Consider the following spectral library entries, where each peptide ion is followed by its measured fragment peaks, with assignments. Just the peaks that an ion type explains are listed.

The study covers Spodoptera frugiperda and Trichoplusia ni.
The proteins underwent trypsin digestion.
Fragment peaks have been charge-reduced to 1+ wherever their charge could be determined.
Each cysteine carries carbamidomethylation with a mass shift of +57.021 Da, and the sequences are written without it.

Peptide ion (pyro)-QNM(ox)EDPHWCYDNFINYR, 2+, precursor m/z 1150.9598
110.072; 28.2 (immonium H)
120.081; 11.5 (immonium F)
175.119; 23.4 (y1)
373.118; 11.6 (b3)
421.199; 11.1 (internal PHW)
452.226; 19.4 (y3)
787.299; 11.6 (b7-CH4SO)
826.422; 46.0 (y6)
851.293; 9.6 (b7)
923.438; 13.4 (y7-H2O)
941.447; 16.0 (y7)
1104.512; 25.4 (y8)
1264.542; 77.3 (y9)
1450.620; 100.0 (y10)
1587.678; 44.4 (y11)
1666.723; 10.9 (y12-H2O)
1684.733; 87.7 (y12)
Estimated confidence: 99%

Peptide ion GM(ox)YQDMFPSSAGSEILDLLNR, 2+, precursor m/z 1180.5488
120.081; 5.3 (immonium F)
136.076; 10.0 (immonium Y)
175.119; 8.6 (y1)
205.064; 14.0 (b2)
227.176; 2.3 (internal IL)
228.135; 1.9 (internal LN)
244.094; 3.5 (internal QD)
272.135; 2.1 (y2-NH3)
289.162; 5.6 (y2)
292.129; 5.9 (internal YQ)
368.126; 3.3 (b3)
375.133; 3.0 (internal QDM)
402.247; 5.5 (y3)
407.156; 10.9 (internal YQD)
463.201; 7.3 (internal MFPS)
491.196; 62.8 (internal DMFP)
515.331; 26.5 (y4)
547.216; 1.7 (b5-CH4SO)
593.206; 2.1 (b5-H2O)
611.215; 2.9 (b5)
630.355; 6.9 (y5)
678.253; 3.6 (b6-CH4SO)
743.440; 4.8 (y6)
825.323; 5.0 (b7-CH4SO)
856.524; 3.9 (y7)
1072.597; 2.8 (y9)
1129.626; 11.3 (y10)
1200.660; 7.4 (y11)
1287.699; 6.3 (y12)
1374.713; 5.5 (y13)
1453.761; 9.6 (y14-H2O)
1471.775; 100.0 (y14)
1618.846; 19.3 (y15)
1749.891; 6.3 (y16)
1864.902; 5.4 (y17)
Estimated confidence: 99%

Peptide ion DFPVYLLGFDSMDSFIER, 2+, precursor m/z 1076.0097
120.081; 11.9 (immonium F)
136.075; 10.0 (immonium Y)
169.134; 38.2 (internal PV-CO)
175.119; 29.6 (y1)
197.128; 38.8 (internal PV)
235.108; 5.6 (a2)
249.160; 4.5 (internal YL-CO)
263.103; 11.6 (b2)
277.154; 5.6 (internal YL)
304.163; 4.7 (y2)
360.154; 24.5 (b3)
360.192; 26.2 (internal PVY)
459.224; 12.2 (b4)
473.277; 14.7 (internal PVYL)
594.293; 4.3 (a5)
622.281; 8.9 (b5)
651.346; 47.9 (y5)
766.372; 3.5 (y6)
897.401; 2.7 (y7)
984.444; 30.1 (y8)
1099.476; 23.6 (y9)
1246.546; 17.2 (y10)
1303.567; 100.0 (y11)
1416.655; 21.1 (y12)
1529.734; 19.0 (y13)
1692.792; 16.4 (y14)
Estimated confidence: 99%

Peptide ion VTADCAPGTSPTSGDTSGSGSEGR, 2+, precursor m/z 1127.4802
155.081; 3.1 (internal PG)
173.092; 3.2 (internal TA)
175.119; 5.4 (y1)
183.113; 3.4 (b2-H2O)
201.123; 5.9 (b2)
232.075; 5.8 (internal CA)
232.140; 9.4 (y2)
238.119; 3.6 (internal PGT-H2O)
254.149; 4.0 (b3-H2O)
256.129; 4.4 (internal PGT)
276.065; 3.6 (internal DC)
288.119; 7.5 (internal TAD)
343.162; 3.9 (internal PGTS)
347.101; 10.3 (internal ADC)
387.186; 4.9 (b4)
505.238; 5.0 (y5)
592.268; 3.4 (y6)
600.241; 4.5 (b6-H2O)
618.254; 4.4 (b6)
649.291; 6.7 (y7)
736.320; 5.8 (y8)
837.369; 23.2 (y9)
952.397; 3.3 (y10)
1009.416; 9.6 (y11)
1096.449; 9.9 (y12)
1197.493; 3.9 (y13)
1276.534; 4.3 (y14-H2O)
1294.550; 50.2 (y14)
1381.582; 19.7 (y15)
1482.633; 5.1 (y16)
1539.655; 7.1 (y17)
1618.689; 19.7 (y18-H2O)
1636.703; 100.0 (y18)
1707.741; 7.9 (y19)
Estimated confidence: 99%